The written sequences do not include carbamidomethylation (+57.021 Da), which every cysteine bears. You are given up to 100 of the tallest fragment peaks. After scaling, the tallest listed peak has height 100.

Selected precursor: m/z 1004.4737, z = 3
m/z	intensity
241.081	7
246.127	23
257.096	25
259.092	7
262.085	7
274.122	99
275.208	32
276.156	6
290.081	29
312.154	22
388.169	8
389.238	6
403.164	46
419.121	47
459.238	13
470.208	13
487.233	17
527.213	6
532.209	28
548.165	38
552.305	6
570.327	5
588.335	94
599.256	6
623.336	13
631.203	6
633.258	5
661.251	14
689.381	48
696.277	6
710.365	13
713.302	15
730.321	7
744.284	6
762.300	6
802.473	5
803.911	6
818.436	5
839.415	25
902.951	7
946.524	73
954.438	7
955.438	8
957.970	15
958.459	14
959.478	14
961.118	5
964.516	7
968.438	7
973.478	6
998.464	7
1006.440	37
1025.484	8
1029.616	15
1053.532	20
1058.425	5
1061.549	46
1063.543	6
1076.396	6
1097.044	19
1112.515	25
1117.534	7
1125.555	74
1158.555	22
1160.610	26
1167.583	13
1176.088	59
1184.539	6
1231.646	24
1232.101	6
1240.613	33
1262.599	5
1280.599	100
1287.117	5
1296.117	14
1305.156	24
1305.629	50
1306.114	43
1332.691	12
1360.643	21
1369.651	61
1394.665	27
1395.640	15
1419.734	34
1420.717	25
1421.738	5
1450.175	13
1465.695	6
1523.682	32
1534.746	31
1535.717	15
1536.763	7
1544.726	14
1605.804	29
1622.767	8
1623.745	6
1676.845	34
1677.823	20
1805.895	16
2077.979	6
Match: ICEEETGSTSIQAADSTAVN(deam)GSITPTDKK (confident)
Mods: deamidation on N20
Molecular formula: C122H203N33O53S
Bond coverage: 22 of 28
Protein match: Cytokine-like nuclear factor N-PAC (GLYR1, Q49A26)
Position in protein: 241-269
Neutral mass: 3010.399 Da
Order not fixed by the main ion series: I1-C2, T9-S10, G21-S22, P25-D27
Ions assigned: EE-H2O internal 241.081, a2 246.127, EE internal 259.092, CE-CO internal 262.085, b2 274.122, y2 275.208, CE internal 290.081, b3 403.164, CEE internal 419.121, b4 532.209, CEEE internal 548.165, y5-H2O 570.327, y5 588.335, a5 633.258, b5 661.251, y6 689.381, y14++ 710.365, b6-H2O 744.284, b6 762.300, y7 802.473, y18++ 902.951, y9 946.524, y19++ 959.478, prec-H2O+++ 998.464, y21++ 1053.532, y10 1061.549, y22++ 1097.044, y23++ 1125.555, y11 1160.610, y24-NH3++ 1167.583, y24++ 1176.088, y12 1231.646, y25-NH3++ 1232.101, y25++ 1240.613, y26-H2O++ 1296.117, y13 1332.691, y27-H2O++ 1360.643, y27++ 1369.651, y14 1419.734, y15 1534.746, y16 1605.804, y17 1676.845

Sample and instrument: Sample origin: Homo sapiens. Sample conditions: material: peripheral blood mononuclear cell nuclear extract; treatment: none (nuclear proteome); extract: nuclear extract, FASP digest; method: label-free, SAX fractionation; fraction: SAX pH 6. Enzyme used for proteolysis: trypsin. Fragmentation was done with HCD.